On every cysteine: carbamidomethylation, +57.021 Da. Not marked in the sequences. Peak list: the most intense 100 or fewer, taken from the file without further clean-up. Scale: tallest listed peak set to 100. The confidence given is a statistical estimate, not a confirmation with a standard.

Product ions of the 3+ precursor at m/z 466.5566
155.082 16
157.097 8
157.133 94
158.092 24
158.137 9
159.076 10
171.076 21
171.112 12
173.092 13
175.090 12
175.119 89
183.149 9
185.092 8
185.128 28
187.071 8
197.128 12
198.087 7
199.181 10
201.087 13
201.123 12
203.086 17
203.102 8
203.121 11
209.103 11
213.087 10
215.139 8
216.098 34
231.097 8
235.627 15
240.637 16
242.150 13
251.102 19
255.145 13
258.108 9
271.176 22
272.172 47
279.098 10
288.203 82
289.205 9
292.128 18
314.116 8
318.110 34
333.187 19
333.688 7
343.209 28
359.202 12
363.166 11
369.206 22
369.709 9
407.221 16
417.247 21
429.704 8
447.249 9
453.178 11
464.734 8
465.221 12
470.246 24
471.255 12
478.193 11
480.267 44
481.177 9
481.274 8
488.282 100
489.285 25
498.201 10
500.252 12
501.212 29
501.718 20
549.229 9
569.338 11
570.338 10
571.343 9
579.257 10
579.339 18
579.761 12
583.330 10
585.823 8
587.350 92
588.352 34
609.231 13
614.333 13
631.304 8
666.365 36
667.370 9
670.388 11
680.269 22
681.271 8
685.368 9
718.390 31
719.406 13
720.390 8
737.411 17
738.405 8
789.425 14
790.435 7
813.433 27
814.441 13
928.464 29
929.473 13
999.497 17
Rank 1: MADYQAMVAELR
Assignment confidence: confident
Competing matches: n/a
Chemical formula: C59H96N16O19S2 | Theoretical neutral mass: 1396.6479 Da | Share of listed intensity explained: 38% | Protein match: Histidine--tRNA ligase (hisS, Q5LVN3) | Position in protein: 393-404
Marked peaks: 158.092 y1-NH3, 175.090 a2, 175.119 y1, 203.086 b2, 271.176 y2-NH3, 288.203 y2, 289.205 y2 13C, 318.110 b3, 363.166 int(YQA), 417.247 y3, 453.178 a4, 471.255 y4-NH3, 478.193 int(ADYQ), 481.177 b4, 488.282 y4, 489.285 y4 13C, 569.338 y5-H2O, 587.350 y5, 588.352 y5 13C, 609.231 b5, 680.269 b6, 681.271 b6 13C, 718.390 y6, 789.425 y7, 790.435 y7 13C

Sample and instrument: Species listed for the study: Alteromonas macleodii and Ruegeria pomeroyi DSS-3. The sample: strain: DSS-3; material: cells; medium: glucose + acetate. The proteins were cleaved with trypsin. Mass spectrometer: Orbitrap Fusion.